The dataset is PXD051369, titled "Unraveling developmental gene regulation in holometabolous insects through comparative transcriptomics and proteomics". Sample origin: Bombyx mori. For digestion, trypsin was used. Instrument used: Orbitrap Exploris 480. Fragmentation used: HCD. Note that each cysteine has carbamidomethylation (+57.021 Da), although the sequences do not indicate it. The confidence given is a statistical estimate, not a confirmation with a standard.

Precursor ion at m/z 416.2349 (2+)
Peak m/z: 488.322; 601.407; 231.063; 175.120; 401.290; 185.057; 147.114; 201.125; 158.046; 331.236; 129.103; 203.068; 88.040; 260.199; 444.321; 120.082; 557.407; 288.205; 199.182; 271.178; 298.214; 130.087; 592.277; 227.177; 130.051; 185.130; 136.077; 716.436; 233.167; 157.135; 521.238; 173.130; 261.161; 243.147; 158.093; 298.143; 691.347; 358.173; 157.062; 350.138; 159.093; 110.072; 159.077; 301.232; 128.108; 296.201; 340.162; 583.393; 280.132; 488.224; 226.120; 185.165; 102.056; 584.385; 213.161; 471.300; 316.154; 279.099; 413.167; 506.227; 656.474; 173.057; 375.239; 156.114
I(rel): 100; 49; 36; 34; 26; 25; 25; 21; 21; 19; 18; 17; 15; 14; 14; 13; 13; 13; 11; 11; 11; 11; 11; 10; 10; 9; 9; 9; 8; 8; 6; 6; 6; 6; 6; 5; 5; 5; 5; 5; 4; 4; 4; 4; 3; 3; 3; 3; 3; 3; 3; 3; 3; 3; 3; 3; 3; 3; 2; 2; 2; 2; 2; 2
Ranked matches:
* DDLLISR | 90%
* DDLLSIR | 5%
Modifications: none
Molecular formula: C35H62N10O13
Calculated mass: 830.4498 Da
Share of listed intensity explained: 39%
Backbone bonds with an ion: 5 of 6
Protein match: Uncharacterized protein (A0A8R1WGU7)
Position in protein: 152-158
Order not fixed by the main ion series: I5-S6
Interpreted peaks (top candidate): 175.120 y1 +R | 375.239 y3 +IS | 488.322 y4 +L | 601.407 y5 +L | 716.436 y6 +D | 231.063 b2 +DD | 158.093 y1-NH3 | 471.300 y4-NH3 | 583.393 y5-H2O | 584.385 y5-NH3 | 88.040 a1 | 203.068 a2 | 316.154 a3
Likely co-fragmented peptide: NKDYAVLIALK/3 at m/z 416.59, with 147.114 y1 | 243.147 b2 | 260.199 y2 | 331.236 y3 | 358.173 b3 | 444.321 y4 | 521.238 b4 | 557.407 y5 | 592.277 b5 | 656.474 y6 | 691.347 b6